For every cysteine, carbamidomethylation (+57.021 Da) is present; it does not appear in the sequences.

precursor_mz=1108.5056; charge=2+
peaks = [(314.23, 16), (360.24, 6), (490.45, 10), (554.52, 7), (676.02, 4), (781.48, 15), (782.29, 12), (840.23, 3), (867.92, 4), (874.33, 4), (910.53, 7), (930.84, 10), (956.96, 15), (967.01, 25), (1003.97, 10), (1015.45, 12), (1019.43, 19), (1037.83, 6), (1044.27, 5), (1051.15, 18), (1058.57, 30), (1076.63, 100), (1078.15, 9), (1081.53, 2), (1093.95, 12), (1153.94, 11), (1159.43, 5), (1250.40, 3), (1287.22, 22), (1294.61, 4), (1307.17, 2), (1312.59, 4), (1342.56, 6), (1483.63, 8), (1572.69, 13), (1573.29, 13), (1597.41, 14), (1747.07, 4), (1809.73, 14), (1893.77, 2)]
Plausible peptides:
* DAVAGETHEFTEM[+15.9949]YPDFLK - 99%
Mods: oxidation on M13; Chemical formula: C99H142N22O34S; Theoretical neutral mass: 2214.9780 Da; Matched intensity: 31%; Precursor neutral mass: 2214.997 Da; Order not shown by the fragments: V3-A4, G5-T7, E12-Y14, P15-D16, F17-K19
Interpreted peaks:
y8 1058.57
y9 1159.43
y12 1572.69
y15++ 930.84
y17++ 1015.45
y18++ 1051.15
b8 781.48
b9 910.53
b14 1597.41
b16 1809.73
y16-H2O++ 956.96

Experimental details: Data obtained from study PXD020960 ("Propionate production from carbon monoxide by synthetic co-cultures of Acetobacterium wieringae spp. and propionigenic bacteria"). The study covers Acetobacterium wieringae and Anaerotignum neopropionicum DSM 3847. The study asks how a synthetic co-culture of the carboxydotrophic acetogen Acetobacterium wieringae strain JM and the propionigenic Anaerotignum neopropionicum converts carbon monoxide into propionate. Co-cultures grown on CO with acetate were sampled for proteomics at the acetogenic phase (day 4) and at later propionigenic phases (days 11 and 15); gel lanes were cut into slices and measured separately. Experimental condition: strain: Acetobacterium wieringae strain JM + Anaerotignum neopropionicum DSM 3847; material: cell pellet; treatment: carbon monoxide with 20 mM acetate; medium: basal medium with 1 mM formate, 0.1 g/L yeast extract, 20 mM acetate, CO/N2/CO2 (50:30:20) headspace; time: day 15; extract: SDS lysate, in-gel trypsin digest; fraction: gel slice 4. Protease for the digest: trypsin. Fragmentation by CID; spectra measured on LTQ Orbitrap. Fragment tolerance: 0.5 m/z.